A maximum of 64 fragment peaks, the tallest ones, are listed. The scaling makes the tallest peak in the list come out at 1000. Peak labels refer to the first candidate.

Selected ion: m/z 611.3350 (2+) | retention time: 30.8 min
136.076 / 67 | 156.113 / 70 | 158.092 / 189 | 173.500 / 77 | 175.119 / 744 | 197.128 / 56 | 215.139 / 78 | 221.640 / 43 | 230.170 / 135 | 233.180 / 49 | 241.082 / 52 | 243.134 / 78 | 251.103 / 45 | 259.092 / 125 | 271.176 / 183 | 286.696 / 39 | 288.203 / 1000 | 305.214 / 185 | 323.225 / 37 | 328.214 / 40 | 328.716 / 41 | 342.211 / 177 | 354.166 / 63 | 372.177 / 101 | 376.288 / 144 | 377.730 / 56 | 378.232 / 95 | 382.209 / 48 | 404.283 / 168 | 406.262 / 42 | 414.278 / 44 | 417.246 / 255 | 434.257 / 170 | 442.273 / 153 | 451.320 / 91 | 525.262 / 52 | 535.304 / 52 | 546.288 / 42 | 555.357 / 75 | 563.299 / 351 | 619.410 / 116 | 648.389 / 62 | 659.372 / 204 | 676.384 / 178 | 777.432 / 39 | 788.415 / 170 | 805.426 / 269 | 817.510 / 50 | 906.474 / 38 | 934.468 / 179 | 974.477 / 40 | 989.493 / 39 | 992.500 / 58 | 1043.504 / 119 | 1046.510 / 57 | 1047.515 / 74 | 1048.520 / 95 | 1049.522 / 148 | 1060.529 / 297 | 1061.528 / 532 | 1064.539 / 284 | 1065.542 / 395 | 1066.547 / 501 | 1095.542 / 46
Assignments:
  175.119 y1
  288.203 y2
  417.246 y3
  546.288 y4
  659.372 y5
  788.415 y6
  434.257 b1
  563.299 b2
  676.384 b3
  805.426 b4
  934.468 b5
  158.092 y1-NH3
  271.176 y2-NH3
  406.262 a1
  535.304 a2
  648.389 a3
  777.432 a4
  906.474 a5
  215.139 int(EI-CO)
  241.082 int(EE-H2O)
  243.134 int(EI)
  259.092 int(EE)
  354.166 int(EIE-H2O)
  372.177 int(EIE)
  305.214 whole tag
Top hit: [TMTpro]-EEIEELR
Reliability: 75%
Next best: [TMTpro]-EELEEIR (confidence 10%); [TMTpro]-EELEELR (confidence 10%)
Leucine and isoleucine cannot be told apart here.

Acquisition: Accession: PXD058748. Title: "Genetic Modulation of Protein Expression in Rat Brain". Species of origin: Rattus norvegicus. Conditions of this sample: material: whole brain. Protein digestion was performed with trypsin. Instrument and fragmentation method: Orbitrap Fusion, HCD.